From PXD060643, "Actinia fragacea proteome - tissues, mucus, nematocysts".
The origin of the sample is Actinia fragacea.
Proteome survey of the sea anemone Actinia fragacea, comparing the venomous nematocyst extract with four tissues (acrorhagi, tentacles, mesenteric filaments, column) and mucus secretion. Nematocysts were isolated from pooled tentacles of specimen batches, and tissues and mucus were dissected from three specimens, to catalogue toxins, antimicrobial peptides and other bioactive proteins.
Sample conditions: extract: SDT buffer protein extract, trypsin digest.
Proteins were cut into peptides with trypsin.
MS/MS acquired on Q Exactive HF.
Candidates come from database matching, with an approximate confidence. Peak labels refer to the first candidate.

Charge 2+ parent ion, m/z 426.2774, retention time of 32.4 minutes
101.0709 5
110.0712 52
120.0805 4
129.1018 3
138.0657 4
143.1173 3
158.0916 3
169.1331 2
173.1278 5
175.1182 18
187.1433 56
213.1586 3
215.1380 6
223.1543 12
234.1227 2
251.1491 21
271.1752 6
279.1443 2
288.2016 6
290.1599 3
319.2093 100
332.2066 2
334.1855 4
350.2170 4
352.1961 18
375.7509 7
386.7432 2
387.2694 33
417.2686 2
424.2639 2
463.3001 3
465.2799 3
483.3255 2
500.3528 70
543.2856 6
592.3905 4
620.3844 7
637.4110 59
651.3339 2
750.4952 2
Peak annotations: immonium H 110.07 | y1-NH3 158.09 | y1 175.12 | a2 187.14 | internal LV 213.16 | b2 215.14 | internal LH-CO 223.15 | internal LH 251.15 | y2-NH3 271.18 | y2 288.20 | y5++ 319.21 | b3-H2O 334.19 | internal HLV 350.22 | b3 352.20 | y6++ 375.75 | y3 387.27 | precursor-H2O++ 417.27 | internal LHLV 463.30 | b4 465.28 | y4-NH3 483.33 | y4 500.35 | y5-NH3 620.38 | y5 637.41 | y6 750.50
Sequence: TLHLVLR, very high
Modified residues: none; Calculated mass: 850.5389 Da; Error: +1.6 ppm; Backbone bonds with an ion: 6 of 6